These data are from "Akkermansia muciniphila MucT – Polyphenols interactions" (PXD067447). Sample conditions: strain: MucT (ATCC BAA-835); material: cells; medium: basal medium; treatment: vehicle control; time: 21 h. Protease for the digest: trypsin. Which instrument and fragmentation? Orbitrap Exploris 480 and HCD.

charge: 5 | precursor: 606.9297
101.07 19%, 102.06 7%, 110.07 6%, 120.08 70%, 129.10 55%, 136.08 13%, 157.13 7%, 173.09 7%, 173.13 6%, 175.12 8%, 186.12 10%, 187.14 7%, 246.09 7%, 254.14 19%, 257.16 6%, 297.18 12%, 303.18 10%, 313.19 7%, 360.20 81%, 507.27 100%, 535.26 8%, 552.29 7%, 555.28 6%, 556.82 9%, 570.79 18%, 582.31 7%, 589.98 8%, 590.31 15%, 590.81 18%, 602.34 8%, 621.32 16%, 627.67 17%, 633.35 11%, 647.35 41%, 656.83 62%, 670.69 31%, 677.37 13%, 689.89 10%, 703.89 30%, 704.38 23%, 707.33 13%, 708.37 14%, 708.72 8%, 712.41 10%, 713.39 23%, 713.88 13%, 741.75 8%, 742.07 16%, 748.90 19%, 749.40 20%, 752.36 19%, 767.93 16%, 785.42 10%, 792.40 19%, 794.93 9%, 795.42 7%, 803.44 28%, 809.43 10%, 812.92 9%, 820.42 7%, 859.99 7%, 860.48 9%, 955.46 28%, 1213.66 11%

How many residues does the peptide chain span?
A total of 28 residues.

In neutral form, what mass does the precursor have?
3029.612 Da, i.e. (m/z − 1.00728) × 5.

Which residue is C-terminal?
Arginine, symbol R.

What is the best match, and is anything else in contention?
KYTDIMKTQALIQALTAGKYDAVFGGAR (99%)

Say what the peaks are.
y1+ 175.12
y3+ 303.18
y4+ 360.20
y5+ 507.27
y5++ 254.14
y7+ 677.37
y8+ 792.40
y9+ 955.46
y11++ 570.79
y13++ 656.83
y14++ 713.39
y15++ 748.90
y16++ 812.92
b5+ 621.32
b6+ 752.36
b9++ 555.28
b10++ 590.81
b11++ 647.35
b12++ 703.89
b13++ 767.93
b14++ 803.44
b15++ 859.99
b21+++ 785.42
y14-H2O++ 704.38
b14-NH3++ 794.93
internal-TA 173.09
internal-GK 186.12
internal-AGK 257.16
internal-QAL 313.19
immonium Q 101.07
immonium F 120.08
immonium Y 136.08
y15++ M+1 749.40
b15++ M+1 860.48

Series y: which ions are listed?
y1, y3, y4, y5, y7, y8, y9, y11, y13, y14, y15 and y16.

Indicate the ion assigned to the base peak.
The m/z 507.27 peak is y5+, meaning the last 5 residues (FGGAR), charge 1+.